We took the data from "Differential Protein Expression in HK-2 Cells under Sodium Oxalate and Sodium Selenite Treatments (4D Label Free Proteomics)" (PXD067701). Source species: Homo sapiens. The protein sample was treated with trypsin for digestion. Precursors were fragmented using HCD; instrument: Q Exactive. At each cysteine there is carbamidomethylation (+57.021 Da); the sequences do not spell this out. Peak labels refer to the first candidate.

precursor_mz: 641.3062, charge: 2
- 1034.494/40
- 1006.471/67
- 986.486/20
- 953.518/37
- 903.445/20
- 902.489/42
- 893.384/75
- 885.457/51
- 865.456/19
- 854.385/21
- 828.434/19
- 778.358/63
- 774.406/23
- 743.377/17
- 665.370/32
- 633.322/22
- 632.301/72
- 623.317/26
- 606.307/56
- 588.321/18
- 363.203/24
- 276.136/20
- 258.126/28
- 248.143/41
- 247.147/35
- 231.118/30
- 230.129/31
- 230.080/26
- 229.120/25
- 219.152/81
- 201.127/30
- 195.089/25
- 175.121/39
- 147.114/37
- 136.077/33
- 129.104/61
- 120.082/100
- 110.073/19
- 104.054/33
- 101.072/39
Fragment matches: 175.121 (y_1 +R), 363.203 (y_3 +TS), 606.307 (y_5 +GW), 778.358 (y_7 +GD), 893.384 (y_8 +D), 1006.471 (y_9 +L), 276.136 (b_2 +QF), 258.126 (b_2-H2O), 101.072 (a_1), 248.143 (a_2), 632.301 (precursor-H2O++), 201.127 (internal LD-CO), 229.120 (internal LD), 230.080 (internal GDG), 120.082 (imm. F)
Interpretation: QFLDGDGWTSR (confidence 99%)
PTMs: none; Elemental formula: C56H80N16O19; Calculated monoisotopic mass: 1280.5786 Da; Precursor error: +15.0 ppm; Backbone bonds with an ion: 6 of 10; From protein: Calreticulin (CALR, P27797); Residues: 26-36; Protein's organism: Homo sapiens; Neutral mass: 1280.598 Da; Peptide ends: one end was not made by the enzyme; Order not shown by the fragments: Q1-F2, G5-D6, G7-W8, T9-S10